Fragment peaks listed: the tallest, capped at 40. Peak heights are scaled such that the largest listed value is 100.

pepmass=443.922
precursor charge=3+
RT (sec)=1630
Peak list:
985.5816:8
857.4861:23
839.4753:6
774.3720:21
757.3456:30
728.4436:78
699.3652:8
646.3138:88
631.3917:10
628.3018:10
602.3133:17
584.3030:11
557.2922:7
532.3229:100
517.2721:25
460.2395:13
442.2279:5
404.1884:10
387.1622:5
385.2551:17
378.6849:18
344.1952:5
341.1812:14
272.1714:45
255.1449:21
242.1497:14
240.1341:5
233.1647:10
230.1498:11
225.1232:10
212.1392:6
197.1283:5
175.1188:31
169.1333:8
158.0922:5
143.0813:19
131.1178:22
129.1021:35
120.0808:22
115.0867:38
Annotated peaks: 175.1188 = y1+ +R; 631.3917 = y5+; 728.4436 = y6+ +P; 602.3133 = b5+; 699.3652 = b6+ +P; 158.0922 = y1-NH3+; 240.1341 = b2-H2O+; 341.1812 = b3-H2O+; 584.3030 = b5-H2O+; 230.1498 = a2+; 344.1952 = int. PFV; 442.2279 = int. TDKP; 120.0808 = F immonium
Peptide call: KETDKPPFVIR - 0.90
Elemental formula: C61H100N16O17 | Backbone bonds with an ion: 3 of 10 | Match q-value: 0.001 | From protein: Spermatogenesis-associated protein 6 (SPATA6, Q9NWH7) | Precursor neutral mass: 1328.744 Da
Probably co-isolated: AATTKEPVFIPR [z=3] - 143.0813 = b2+; 272.1714 = y2+; 385.2551 = y3+; 532.3229 = y4+; 857.4861 = y7+; 985.5816 = y8+

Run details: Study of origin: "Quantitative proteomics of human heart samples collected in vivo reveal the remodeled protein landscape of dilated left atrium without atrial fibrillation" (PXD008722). Sample source (organism): Homo sapiens. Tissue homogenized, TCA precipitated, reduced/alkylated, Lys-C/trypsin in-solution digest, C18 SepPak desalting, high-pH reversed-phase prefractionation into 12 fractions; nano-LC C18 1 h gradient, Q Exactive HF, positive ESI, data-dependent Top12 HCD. The sample: material: right atrium biopsy; clinical group: mitral valve regurgitation; fraction: 12. Proteins were digested with trypsin. Peptides were fragmented with HCD.